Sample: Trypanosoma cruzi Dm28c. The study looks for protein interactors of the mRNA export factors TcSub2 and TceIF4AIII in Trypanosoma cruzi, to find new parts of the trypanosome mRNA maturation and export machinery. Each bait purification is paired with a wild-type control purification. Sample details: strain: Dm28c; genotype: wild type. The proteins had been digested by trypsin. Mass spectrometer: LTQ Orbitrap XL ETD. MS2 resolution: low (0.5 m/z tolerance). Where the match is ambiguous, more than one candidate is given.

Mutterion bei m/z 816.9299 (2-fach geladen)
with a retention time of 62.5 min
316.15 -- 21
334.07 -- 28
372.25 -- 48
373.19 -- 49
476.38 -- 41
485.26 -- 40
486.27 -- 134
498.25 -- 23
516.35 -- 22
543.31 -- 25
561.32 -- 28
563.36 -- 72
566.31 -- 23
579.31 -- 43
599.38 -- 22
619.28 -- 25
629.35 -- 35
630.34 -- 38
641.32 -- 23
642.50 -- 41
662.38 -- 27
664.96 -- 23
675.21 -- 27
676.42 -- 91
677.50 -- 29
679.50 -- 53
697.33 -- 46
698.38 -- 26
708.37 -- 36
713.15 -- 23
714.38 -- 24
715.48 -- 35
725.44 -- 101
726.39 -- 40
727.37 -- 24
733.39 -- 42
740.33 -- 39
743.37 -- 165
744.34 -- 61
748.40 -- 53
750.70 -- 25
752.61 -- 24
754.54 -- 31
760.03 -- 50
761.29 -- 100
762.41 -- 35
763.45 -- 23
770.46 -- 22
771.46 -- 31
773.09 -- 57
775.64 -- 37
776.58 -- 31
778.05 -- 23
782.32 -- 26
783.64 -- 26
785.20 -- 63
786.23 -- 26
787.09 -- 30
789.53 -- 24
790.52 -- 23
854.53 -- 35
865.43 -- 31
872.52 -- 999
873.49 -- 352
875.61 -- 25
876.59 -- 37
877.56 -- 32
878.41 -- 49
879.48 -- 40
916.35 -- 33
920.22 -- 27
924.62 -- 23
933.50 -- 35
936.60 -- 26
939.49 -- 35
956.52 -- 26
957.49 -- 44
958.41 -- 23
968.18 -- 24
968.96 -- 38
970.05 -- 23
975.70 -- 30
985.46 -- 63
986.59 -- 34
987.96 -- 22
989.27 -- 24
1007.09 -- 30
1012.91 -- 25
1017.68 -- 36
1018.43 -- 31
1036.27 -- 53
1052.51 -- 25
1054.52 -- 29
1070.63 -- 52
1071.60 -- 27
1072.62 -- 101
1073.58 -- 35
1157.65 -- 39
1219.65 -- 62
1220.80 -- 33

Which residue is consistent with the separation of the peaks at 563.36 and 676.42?
They sit 113.06 apart, and that matches leucine or isoleucine (L/I) (residue mass 113.08).

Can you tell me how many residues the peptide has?
16 residues.

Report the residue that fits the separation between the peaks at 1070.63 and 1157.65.
The residue mass of serine (S) is 87.03, which matches the gap of 87.02.

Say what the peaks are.
y5 563.36; y6 +L 676.42; y8 +PV 872.52; y10 +SI 1072.62; y11 +M(ox) 1219.65; b6 561.32; b8 +SI 761.29; b10 +PV 957.49; b11 +L 1070.63; b12 +S 1157.65; y8-H2O 854.53; b6-H2O 543.31; b7-H2O 630.34; b8-H2O 743.37; b10-H2O 939.49; b11-H2O 1052.51; y6 13C 677.50; b8-H2O 13C 744.34; b8 13C 762.41; y8 13C 873.49; b10 13C 958.41; b11 13C 1071.60; y10 13C 1073.58; y11 13C 1220.80

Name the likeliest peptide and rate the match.
GGLGEM(ox)SIPVLSDLTK, secure

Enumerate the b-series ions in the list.
b6, b8, b10, b11 and b12.